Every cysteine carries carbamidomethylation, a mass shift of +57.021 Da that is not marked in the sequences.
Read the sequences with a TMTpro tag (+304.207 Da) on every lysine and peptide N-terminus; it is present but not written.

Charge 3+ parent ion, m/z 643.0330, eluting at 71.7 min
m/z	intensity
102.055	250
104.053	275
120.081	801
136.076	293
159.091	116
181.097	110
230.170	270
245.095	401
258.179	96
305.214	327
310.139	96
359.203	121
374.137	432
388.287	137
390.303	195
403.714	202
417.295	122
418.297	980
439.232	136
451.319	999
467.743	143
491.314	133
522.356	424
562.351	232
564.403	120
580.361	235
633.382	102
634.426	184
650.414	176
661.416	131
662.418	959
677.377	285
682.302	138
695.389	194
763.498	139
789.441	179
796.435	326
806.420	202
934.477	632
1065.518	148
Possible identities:
  SVADEAGMVLQAK (0.99)
Modified residues: only the fixed ones | Molecular formula: C71[13C]14H145N17[15N]4O26S | Calculated mass: 1926.0741 Da | Precursor mass error: +1.6 ppm | Matched intensity: 38% | Bonds covered: 10 of 12 | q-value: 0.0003 | Protein: Prefoldin subunit 5 (PFD5, P57742) | Residues: 129-141 | Protein's organism: Arabidopsis thaliana | Residues the ladder does not order: S1-V2, A6-G7
Matched peaks: y1 = 451.319, b7 = 934.477, y2 = 522.356, whole tag = 305.214, b4 = 677.377, Imm-M = 104.053, Imm-E = 102.055, b3 = 562.351, b5 = 806.420, y3 = 650.414, b8 = 1065.518, y4 = 763.498, b2 = 491.314, y3-NH3 = 633.382

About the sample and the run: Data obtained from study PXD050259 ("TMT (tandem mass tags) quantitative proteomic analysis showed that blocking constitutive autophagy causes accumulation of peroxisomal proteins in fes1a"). The material is from Arabidopsis thaliana. Protease used: trypsin. Run on Q Exactive HF, fragmented with HCD.